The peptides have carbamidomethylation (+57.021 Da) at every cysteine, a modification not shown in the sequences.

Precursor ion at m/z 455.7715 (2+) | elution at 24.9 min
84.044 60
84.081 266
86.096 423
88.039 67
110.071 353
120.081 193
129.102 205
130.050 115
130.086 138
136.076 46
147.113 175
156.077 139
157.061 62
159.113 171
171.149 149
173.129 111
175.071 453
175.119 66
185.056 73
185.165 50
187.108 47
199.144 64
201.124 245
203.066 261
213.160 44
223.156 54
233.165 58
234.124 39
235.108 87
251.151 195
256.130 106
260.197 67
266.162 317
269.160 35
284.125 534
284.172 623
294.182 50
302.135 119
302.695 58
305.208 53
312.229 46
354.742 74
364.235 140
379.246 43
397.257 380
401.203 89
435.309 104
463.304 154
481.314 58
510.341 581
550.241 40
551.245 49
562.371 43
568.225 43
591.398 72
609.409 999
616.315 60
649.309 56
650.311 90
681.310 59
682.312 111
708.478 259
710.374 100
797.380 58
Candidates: {"DSVVILHK": "99%"}
Modified residues: none | Formula: C41H71N11O12 | Calculated mass: 909.5284 Da | Mass error: +0.1 ppm | Cleavages seen: 6 of 7 | From protein: Uncharacterized protein (KIW84_015369, A0A9D5BQC6) | Location: 266-273 | Species: Pisum sativum | Precursor neutral mass: 909.528 Da | Residues the ladder does not order: D1-S2
Fragment ions: y5 (609.409); y2 (284.172); y4 (510.341); b3-H2O (284.125); a2 (175.071); L/I immonium (86.096); y3 (397.257); H immonium (110.071); y2-H2O (266.162); K-NH3 immonium (84.081); b2 (203.066); y6 (708.478); y1-H2O (129.102); int(LH) (251.151); y1 (147.113); int(SV-CO) (159.113); int(VILH) (463.304); int(VV-CO) (171.149); int(ILH) (364.235); y1-NH3 (130.086); b3 (302.135); b4 (401.203); y6++ (354.742); b2-H2O (185.056); a1 (88.039); int(VV) (199.144); int(LH-CO) (223.156); y5++ (305.208); int(VI-CO) (185.165); int(SV) (187.108); int(VVI) (312.229); int(VI) (213.160); y3-H2O (379.246)

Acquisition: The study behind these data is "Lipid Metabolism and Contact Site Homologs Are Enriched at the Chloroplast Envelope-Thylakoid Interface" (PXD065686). Source species: Lathyrus oleraceus. Recorded for this sample: material: chloroplast membrane fraction; extract: sucrose gradient membrane fraction, in-gel tryptic digest. Proteolysis: trypsin. The instrument in this experiment was Orbitrap Eclipse.